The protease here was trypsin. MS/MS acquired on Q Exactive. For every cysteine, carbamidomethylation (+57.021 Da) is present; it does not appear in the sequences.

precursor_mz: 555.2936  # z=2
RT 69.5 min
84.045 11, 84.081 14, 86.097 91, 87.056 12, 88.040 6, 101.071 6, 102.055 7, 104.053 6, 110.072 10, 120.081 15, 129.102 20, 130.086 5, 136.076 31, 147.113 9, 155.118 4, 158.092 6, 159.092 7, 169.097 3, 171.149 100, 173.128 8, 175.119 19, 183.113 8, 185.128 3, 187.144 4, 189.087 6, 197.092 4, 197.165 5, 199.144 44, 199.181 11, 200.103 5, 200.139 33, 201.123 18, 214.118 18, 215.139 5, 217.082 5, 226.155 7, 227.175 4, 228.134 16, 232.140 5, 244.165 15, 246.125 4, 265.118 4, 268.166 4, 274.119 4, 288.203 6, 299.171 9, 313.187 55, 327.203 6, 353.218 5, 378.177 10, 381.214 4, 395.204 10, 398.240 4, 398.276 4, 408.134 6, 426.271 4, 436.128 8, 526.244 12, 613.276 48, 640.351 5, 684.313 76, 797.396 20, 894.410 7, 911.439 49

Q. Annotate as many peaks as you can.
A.
86.097 → immonium L/I
87.056 → immonium N
104.053 → immonium M
136.076 → immonium Y
158.092 → y1-NH3
171.149 → a2
175.119 → y1
185.128 → internal LA
199.144 → b2
200.139 → internal NL-CO
214.118 → internal VN
228.134 → internal NL
232.140 → y2
299.171 → internal NLA
313.187 → b3
327.203 → internal VNL
378.177 → y3-NH3
395.204 → y3
398.240 → internal VNLA
398.276 → a4
426.271 → b4
526.244 → y4
613.276 → y5
684.313 → y6
797.396 → y7
894.410 → y8-NH3
911.439 → y8

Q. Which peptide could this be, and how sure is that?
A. VVNLASMYGR 0.99

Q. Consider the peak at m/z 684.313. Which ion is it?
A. The peak at m/z 684.313 belongs to y6, i.e. the last 6 residues (ASMYGR), charge 1+.

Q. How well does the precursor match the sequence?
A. The deviation from the calculated m/z of 555.2922 is +2.5 ppm.

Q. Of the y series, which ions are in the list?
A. y1, y2, y3, y4, y5, y6, y7 and y8.

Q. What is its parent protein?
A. 'D-beta-hydroxybutyrate dehydrogenase, mitochondrial ' (BDH1, E6ZIX0), residues 209 to 218.